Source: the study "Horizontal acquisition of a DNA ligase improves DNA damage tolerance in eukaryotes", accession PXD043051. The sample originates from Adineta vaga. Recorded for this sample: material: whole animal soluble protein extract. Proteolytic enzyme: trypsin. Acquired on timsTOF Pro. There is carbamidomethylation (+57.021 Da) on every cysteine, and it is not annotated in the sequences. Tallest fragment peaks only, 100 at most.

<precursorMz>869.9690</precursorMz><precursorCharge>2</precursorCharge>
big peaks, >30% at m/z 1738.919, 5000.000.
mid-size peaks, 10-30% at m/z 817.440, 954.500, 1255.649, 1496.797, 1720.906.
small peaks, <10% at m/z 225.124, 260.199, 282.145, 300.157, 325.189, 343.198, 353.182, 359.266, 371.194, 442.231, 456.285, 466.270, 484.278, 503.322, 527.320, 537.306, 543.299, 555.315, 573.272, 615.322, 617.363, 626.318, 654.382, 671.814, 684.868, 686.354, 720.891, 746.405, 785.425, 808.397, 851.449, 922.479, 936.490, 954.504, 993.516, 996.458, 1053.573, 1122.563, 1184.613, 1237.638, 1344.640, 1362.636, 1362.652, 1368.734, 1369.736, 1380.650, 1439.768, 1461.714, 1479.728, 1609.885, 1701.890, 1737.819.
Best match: ELGAIAMVHAENGSVIK
Estimated confidence: 99%
Competing matches: none found
Elemental formula: C75H127N21O24S
Theoretical neutral mass: 1737.9084 Da
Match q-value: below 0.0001
Fragment matches: b(2)-H2O = 225.124, y(2) = 260.199, b(3)-H2O = 282.145, b(3) = 300.157, a(4) = 343.198, b(4)-H2O = 353.182, y(3) = 359.266, b(4) = 371.194, a(5) = 456.285, b(5)-H2O = 466.270, b(5) = 484.278, y(5) = 503.322, a(6) = 527.320, b(6)-H2O = 537.306, b(6) = 555.315, y(6) = 617.363, y(13)++ = 684.868, b(7) = 686.354, y(7) = 746.405, b(8) = 785.425, y(8) = 817.440, b(9) = 922.479, y(9)-H2O = 936.490, y(9) = 954.500, b(10) = 993.516, y(10) = 1053.573, b(11) = 1122.563, y(11) = 1184.613, y(12)-H2O = 1237.638, y(12) = 1255.649, b(14)-H2O = 1362.652, y(13) = 1368.734, b(14) = 1380.650, y(14) = 1439.768, b(15)-H2O = 1461.714, b(15) = 1479.728, y(15) = 1496.797, y(16) = 1609.885, prec = 1738.919